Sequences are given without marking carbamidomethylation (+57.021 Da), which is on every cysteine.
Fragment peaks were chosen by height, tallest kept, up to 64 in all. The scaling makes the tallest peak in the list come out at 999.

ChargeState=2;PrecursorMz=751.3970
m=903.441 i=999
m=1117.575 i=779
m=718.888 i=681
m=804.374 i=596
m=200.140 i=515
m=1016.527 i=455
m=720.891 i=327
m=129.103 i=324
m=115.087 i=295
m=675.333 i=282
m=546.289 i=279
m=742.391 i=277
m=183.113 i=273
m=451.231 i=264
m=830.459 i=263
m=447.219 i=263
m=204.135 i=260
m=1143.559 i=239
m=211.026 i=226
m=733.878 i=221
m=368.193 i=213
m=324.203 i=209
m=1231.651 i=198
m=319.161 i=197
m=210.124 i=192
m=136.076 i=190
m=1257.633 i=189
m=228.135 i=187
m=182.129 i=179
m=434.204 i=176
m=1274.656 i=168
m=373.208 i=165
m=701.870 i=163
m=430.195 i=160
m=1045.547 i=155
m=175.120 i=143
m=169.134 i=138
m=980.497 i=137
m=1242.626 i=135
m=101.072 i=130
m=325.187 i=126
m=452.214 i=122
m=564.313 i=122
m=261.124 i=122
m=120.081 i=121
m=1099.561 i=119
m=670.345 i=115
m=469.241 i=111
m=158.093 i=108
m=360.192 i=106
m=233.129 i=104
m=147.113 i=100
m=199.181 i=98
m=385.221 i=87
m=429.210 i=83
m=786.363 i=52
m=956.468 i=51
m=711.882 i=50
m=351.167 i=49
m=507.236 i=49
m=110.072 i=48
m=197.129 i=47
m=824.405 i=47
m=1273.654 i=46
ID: QVR[+0.9840]TIVEEVQDGK, probability 0.99
Modifications: citrullination on R3; Error: +0.7 ppm; Explained intensity: 53%; Cleavages seen: 11 of 12; Protein's organism: Homo sapiens; Precursor neutral mass: 1500.779 Da; Stretches of unproven order: Q1-V2
Fragment assignments: 101.072 -> a1, 129.103 -> y1-H2O, 147.113 -> y1, 200.140 -> a2, 204.135 -> y2, 210.124 -> b2-H2O, 228.135 -> b2, 319.161 -> y3, 368.193 -> b3-NH3, 385.221 -> b3, 429.210 -> y4-H2O, 430.195 -> y4-NH3, 447.219 -> y4, 469.241 -> b4-NH3, 546.289 -> y5, 675.333 -> y6, 742.391 -> parent-H2O²⁺, 786.363 -> y7-H2O, 804.374 -> y7, 903.441 -> y8, 1016.527 -> y9, 1099.561 -> y10-H2O, 1117.575 -> y10, 1257.633 -> y11-NH3, 1274.656 -> y11

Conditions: The biological source of the sample is Homo sapiens. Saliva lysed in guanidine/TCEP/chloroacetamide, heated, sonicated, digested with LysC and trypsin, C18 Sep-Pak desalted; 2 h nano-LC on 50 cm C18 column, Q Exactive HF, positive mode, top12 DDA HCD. Conditions of this sample: material: stimulated saliva; extract: LysC and trypsin digest; method: nano-LC C18 reversed phase, Q Exactive HF, top12 DDA HCD. The proteins were cleaved with trypsin. Method used for fragmentation: HCD.